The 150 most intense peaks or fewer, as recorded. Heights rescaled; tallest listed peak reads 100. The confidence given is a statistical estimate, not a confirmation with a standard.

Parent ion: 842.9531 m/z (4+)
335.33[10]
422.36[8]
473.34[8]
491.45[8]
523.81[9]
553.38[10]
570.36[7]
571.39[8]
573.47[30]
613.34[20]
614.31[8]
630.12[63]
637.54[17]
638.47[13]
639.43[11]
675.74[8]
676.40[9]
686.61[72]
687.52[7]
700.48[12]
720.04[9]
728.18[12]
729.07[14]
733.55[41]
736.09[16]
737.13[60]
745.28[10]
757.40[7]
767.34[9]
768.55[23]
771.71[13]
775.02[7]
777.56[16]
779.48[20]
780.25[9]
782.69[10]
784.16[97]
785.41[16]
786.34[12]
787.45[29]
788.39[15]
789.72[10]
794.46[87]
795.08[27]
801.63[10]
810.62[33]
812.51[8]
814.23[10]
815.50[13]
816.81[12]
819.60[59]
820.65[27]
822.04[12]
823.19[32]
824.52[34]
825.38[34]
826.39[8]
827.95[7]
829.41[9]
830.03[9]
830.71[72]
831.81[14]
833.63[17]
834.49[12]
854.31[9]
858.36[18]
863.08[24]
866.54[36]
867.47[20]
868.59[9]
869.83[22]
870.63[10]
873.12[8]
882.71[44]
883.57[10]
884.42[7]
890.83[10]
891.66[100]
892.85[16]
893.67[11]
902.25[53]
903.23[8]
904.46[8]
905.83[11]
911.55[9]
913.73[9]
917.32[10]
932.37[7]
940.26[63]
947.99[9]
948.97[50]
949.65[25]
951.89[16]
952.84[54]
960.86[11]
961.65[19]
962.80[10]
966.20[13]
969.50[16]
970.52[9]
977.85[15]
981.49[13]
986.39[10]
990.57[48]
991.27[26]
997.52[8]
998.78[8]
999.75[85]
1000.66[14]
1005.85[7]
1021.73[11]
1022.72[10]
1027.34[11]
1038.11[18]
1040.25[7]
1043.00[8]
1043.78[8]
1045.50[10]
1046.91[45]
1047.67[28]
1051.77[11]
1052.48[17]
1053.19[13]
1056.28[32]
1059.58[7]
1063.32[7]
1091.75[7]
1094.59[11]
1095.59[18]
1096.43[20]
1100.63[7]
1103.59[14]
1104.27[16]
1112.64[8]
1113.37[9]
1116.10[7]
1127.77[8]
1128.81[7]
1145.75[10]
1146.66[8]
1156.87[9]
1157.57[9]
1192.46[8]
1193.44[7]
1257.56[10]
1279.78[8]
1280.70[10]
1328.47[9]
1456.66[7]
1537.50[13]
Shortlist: {"GGRPGLVPQIAVLITDGSATDPYTAESEANKLK": "45%", "GGRPGLVPQIAVLLTDGSATDPYTAESEANKLK": "45%"}
Identified fragments (top candidate): y13++ (733.55) | y14++ (784.16) | y15++ (819.60) | y16++ (863.08) | y17++ (891.66) | y18++ (948.97) | y19++ (999.75) | y20++ (1056.28) | y21++ (1112.64) | b11++ (523.81) | b12 (1145.75) | b13++ (630.12) | b14++ (686.61) | b15++ (737.13) | b16++ (794.46) | b17++ (823.19) | b18++ (866.54) | b19++ (902.25) | b20++ (952.84) | y5 or b12++ (573.47) | b12 M+1 (1146.66)

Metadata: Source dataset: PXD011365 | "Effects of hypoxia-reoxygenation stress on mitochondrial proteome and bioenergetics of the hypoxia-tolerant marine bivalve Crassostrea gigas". The sample under study is from Magallana gigas. Conditions of this sample: material: gill mitochondria. Protease used: trypsin. Fragmentation type: CID. Expect fragment mass errors of up to 0.5 m/z.